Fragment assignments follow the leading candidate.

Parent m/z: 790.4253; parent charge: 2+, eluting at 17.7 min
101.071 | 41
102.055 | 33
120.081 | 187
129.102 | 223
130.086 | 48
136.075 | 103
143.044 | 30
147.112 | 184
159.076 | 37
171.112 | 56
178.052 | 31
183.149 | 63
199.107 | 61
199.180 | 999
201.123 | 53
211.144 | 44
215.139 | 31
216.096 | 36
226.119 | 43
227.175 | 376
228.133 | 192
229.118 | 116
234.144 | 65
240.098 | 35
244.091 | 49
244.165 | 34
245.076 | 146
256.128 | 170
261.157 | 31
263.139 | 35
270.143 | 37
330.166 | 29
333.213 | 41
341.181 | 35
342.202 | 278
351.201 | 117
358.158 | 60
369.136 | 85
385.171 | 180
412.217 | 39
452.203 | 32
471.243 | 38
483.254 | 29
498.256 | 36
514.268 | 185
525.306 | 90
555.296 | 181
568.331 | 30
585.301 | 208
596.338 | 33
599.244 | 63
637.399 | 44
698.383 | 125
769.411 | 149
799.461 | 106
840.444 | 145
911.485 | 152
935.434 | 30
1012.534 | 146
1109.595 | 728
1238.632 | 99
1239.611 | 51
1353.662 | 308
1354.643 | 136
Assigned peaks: {"a2": 199.180, "y11": 1109.595, "b2": 227.175, "y13": 1353.662, "b3": 342.202, "y1-H2O": 129.102, "y5": 585.301, "imm F": 120.081, "y4": 514.268, "y1": 147.112, "y11^2": 555.296, "y9": 911.485, "y10": 1012.534, "N[Deamidated]E internal": 245.076, "y6": 698.383, "y3": 351.201, "IN[Deamidated] internal": 229.118, "imm Y": 136.075, "y12": 1238.632, "PT internal": 199.107, "IN[Deamidated]E internal": 358.158, "PT-CO internal": 171.112, "IN[Deamidated]-CO internal": 201.123, "y1-NH3": 130.086, "y8-NH3^2": 412.217, "b4": 471.243, "PTA internal": 270.143, "y10-NH3^2": 498.256, "PTAA internal": 341.181, "imm E": 102.055}
Putative peptide: IIN[Deamidated]EPTAAALAYGFK
Estimated probability: 99%
Monoisotopic mass: 1578.8294 Da
Explained intensity: 71%
Cleavages seen: 10 of 14
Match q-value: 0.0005
Observed mass: 1578.836 Da

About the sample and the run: The study covers Dictyostelium discoideum and Salmonella enterica subsp. enterica serovar Typhimurium str. 14028S. Sample conditions: fraction: gel slice 4. enzyme=trypsin. The mass spectrometer used was Q Exactive, with HCD as the fragmentation method.